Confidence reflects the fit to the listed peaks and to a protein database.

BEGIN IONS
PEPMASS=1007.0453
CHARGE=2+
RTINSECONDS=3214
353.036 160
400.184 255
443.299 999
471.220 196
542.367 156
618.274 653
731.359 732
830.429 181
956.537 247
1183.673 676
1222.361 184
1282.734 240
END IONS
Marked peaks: y4 at 443.299 | y5 at 542.367 | y9 at 956.537 | y11 at 1183.673 | y12 at 1282.734 | b6 at 618.274 | b7 at 731.359 | b8 at 830.429 | b4-H2O at 400.184 | b5-H2O at 471.220
Putative peptide: (cam)-ATSTAELVVQGEEVVPAKK, 0.40 or something else, 0.60
Neutral mass: 2012.076 Da

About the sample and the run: organism=Mus musculus. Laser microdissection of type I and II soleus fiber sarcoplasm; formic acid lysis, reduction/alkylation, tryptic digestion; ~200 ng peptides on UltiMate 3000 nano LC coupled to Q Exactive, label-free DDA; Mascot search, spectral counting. Recorded for this sample: material: soleus muscle fiber sarcoplasm, laser-microdissected; extract: tryptic digest. For digestion, trypsin was used. Spectra were acquired on Q Exactive.